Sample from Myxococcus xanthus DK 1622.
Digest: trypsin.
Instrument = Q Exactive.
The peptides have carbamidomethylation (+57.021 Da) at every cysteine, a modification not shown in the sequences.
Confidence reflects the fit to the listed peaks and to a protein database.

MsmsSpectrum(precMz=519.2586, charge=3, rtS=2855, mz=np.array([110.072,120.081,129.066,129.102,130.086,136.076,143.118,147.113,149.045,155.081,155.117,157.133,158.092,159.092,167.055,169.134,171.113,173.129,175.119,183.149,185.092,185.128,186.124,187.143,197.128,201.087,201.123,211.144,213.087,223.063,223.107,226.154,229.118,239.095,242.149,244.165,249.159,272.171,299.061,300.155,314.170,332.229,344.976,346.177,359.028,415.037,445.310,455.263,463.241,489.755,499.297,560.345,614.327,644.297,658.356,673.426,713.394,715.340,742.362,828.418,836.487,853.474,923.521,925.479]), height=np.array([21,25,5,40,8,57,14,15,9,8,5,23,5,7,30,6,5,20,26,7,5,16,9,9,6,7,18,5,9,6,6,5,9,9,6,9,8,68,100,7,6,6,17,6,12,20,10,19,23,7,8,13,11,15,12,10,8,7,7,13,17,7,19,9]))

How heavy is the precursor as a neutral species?
It is 1554.754 Da, since (m/z − 1.00728) × 3 gives that value.

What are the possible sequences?
VEALEAEVAGAEDPR
Conf.: 0.99
Alternative assignments: nothing close

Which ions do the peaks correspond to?
158.092  y1-NH3
175.119  y1
201.123  a2
229.118  b2
272.171  y2
300.155  b3
644.297  y6
715.340  y7
742.362  b7

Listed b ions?
b2, b3 and b7.

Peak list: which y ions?
y1, y2, y6 and y7.